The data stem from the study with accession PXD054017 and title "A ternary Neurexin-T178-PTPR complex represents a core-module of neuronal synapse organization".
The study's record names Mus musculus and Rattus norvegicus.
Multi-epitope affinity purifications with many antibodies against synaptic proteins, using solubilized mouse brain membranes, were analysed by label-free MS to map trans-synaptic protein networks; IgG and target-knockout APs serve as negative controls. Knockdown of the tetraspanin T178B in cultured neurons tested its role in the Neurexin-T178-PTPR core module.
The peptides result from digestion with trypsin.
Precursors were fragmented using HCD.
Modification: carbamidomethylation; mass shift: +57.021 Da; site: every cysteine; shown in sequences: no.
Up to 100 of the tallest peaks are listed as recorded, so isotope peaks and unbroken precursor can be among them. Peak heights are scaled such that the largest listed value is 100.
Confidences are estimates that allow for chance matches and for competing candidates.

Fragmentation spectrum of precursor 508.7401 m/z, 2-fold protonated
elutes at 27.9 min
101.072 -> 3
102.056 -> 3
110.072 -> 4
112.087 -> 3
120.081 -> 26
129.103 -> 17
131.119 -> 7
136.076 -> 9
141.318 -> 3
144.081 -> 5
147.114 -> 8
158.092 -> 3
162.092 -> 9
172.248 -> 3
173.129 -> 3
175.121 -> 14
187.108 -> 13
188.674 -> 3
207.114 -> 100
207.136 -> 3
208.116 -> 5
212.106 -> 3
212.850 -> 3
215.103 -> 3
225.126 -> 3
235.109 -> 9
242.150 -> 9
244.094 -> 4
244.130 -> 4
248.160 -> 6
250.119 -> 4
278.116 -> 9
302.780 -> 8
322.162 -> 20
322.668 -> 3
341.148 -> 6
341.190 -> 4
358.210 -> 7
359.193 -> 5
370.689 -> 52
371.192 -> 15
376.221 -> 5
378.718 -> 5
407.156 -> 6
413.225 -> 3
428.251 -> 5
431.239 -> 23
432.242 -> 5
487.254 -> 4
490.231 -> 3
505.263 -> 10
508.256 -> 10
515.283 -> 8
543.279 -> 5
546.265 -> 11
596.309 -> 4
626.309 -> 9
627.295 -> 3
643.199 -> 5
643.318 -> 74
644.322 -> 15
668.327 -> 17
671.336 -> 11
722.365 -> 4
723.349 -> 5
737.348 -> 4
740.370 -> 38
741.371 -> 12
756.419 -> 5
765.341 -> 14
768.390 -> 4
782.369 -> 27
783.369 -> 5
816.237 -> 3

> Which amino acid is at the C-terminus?
Lysine (K)

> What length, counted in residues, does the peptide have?
8 amino acid residues.

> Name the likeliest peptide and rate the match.
SFNYEQTK, very strong, 99%

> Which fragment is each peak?
a2+ at 207.114, y6+ at 782.369, immonium F at 120.081, y5+ at 668.327, y1-H2O+ at 129.103, y6-NH3+ at 765.341, y4+ at 505.263, b2+ at 235.109, immonium Y at 136.076, y1+ at 147.114, y3-H2O+ at 358.210, y2+ at 248.160, int(NYE) at 407.156, y6+ isotope at 783.369, a2+ isotope at 208.116, y3-NH3+ at 359.193, y3+ at 376.221, y4-H2O+ at 487.254, y4-H2O++ at 244.130, immonium Q at 101.072, immonium E at 102.056